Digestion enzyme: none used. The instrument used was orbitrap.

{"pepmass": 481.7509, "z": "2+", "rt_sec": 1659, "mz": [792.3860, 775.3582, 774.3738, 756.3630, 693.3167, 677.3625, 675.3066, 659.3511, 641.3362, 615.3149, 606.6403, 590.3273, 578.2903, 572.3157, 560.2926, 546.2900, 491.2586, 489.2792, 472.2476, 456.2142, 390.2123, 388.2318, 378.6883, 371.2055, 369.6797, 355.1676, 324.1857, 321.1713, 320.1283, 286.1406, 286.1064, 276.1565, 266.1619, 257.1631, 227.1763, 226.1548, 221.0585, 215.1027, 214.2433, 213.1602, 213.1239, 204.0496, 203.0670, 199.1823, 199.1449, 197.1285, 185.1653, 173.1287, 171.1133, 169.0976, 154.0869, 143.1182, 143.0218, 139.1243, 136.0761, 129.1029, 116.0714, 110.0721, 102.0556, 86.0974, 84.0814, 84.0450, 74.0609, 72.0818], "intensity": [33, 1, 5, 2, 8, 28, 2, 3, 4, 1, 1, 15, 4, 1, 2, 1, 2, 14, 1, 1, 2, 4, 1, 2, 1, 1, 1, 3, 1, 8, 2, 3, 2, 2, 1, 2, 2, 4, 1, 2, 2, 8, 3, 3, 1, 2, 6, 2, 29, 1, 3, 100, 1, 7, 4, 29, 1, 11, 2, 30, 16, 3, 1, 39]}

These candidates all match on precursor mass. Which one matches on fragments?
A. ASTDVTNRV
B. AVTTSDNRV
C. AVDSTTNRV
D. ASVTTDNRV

C
Matching the b and y ions to the spectrum gives 2 for A, 3 for B, 7 for C and 1 for D.

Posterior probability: 99%
Fragment matches:
| m/z | ion |
|---|---|
| 143.1182 | a2 |
| 72.0818 | V immonium |
| 792.3860 | y7 |
| 171.1133 | b2 |
| 677.3625 | y6 |
| 590.3273 | y5 |
| 489.2792 | y4 |
| 286.1406 | b3 |
| 774.3738 | y7-H2O |
| 388.2318 | y3 |
| 215.1027 | int VD |
| 203.0670 | int DS |
| 659.3511 | y6-H2O |
| 371.2055 | y3-NH3 |
| 257.1631 | y2-NH3 |
| 74.0609 | T immonium |
| 775.3582 | y7-NH3 |
| 456.2142 | b5-H2O |
| 472.2476 | y4-NH3 |
| 572.3157 | y5-H2O |